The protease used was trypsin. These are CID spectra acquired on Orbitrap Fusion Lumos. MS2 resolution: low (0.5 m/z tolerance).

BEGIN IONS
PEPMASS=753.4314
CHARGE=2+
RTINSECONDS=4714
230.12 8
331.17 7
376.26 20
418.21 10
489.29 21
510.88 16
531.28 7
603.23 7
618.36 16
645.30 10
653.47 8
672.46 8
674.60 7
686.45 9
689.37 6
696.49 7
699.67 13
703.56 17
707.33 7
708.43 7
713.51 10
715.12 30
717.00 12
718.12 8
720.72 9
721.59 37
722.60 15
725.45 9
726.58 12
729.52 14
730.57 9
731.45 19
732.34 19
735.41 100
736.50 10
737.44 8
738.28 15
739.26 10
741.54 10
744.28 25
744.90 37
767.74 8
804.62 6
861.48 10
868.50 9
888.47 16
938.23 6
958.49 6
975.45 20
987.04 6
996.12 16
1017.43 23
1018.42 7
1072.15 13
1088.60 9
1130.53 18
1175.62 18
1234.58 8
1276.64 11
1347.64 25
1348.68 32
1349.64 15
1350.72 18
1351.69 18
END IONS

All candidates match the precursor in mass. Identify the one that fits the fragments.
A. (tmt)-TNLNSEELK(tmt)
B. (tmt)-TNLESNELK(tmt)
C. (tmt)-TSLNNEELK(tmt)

Result: C, (tmt)-TSLNNEELK(tmt).

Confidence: near certain, 99%
Identified fragments: 331.17 [b1], 376.26 [y1], 418.21 [b2], 489.29 [y2], 531.28 [b3], 618.36 [y3], 645.30 [b4], 744.28 [p-H2O++], 861.48 [y5], 888.47 [b6], 958.49 [y6-NH3], 975.45 [y6], 1017.43 [b7], 1018.42 [b7 M+1], 1088.60 [y7], 1130.53 [b8], 1175.62 [y8]